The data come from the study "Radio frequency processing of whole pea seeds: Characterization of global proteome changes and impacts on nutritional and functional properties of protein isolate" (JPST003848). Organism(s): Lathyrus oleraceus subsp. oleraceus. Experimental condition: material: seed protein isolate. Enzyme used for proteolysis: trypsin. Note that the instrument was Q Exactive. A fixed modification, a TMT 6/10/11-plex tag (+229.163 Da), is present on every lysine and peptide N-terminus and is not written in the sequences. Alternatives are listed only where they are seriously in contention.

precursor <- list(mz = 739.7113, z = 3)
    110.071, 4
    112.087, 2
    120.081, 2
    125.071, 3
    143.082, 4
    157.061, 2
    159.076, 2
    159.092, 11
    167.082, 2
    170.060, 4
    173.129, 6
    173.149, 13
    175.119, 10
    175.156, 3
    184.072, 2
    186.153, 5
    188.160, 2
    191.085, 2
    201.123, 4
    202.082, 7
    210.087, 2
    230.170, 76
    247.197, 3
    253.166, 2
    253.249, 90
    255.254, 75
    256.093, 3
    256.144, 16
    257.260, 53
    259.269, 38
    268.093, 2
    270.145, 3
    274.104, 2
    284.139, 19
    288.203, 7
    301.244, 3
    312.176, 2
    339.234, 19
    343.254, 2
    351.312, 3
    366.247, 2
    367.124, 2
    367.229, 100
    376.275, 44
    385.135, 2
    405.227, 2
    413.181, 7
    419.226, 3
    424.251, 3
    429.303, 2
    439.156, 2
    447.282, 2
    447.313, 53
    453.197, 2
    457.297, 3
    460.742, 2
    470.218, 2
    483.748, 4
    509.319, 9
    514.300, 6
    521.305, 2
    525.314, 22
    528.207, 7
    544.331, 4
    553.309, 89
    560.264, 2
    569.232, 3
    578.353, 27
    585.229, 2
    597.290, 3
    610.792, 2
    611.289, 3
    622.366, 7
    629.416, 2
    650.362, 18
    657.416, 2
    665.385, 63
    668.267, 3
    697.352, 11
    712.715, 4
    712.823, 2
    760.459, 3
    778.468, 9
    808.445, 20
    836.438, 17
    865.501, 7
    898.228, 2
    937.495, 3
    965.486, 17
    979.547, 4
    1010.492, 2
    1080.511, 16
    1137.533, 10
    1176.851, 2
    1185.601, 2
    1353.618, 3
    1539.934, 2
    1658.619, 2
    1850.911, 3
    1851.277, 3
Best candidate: HWPWEDGTNSLSMAK
P(correct): 99%
Mods: only the fixed ones
Explained intensity: 62%
Protein match: Xylose isomerase (KIW84_040385, A0A9D4XA28)
Organism: Pisum sativum
Measured neutral mass: 2216.112 Da
Order not shown by the fragments: none
Annotation:
- 110.071: immonium H
- 159.076: int GT
- 159.092: immonium W
- 173.129: int SL-CO
- 184.072: int NS-H2O
- 201.123: int SL
- 202.082: int NS
- 230.170: tag ion
- 256.093: int DGT-H2O
- 256.144: int WP-CO
- 274.104: int DGT
- 284.139: int WP
- 339.234: a1+
- 367.229: b1+
- 376.275: y1+
- 413.181: int PWE
- 424.251: y6-H2O++
- 429.303: y2-H2O+
- 447.313: y2+
- 470.218: int WPW
- 525.314: a2+
- 528.207: int PWED
- 553.309: b2+
- 560.264: b7-H2O++
- 578.353: y3+
- 585.229: int PWEDG
- 610.792: b8-H2O++
- 622.366: a3+
- 650.362: b3+
- 665.385: y4+
- 760.459: y5-H2O+
- 778.468: y5+
- 808.445: a4+
- 836.438: b4+
- 865.501: y6+
- 937.495: a5+
- 965.486: b5+
- 979.547: y7+
- 1080.511: b6+
- 1137.533: b7+
- 1850.911: y14+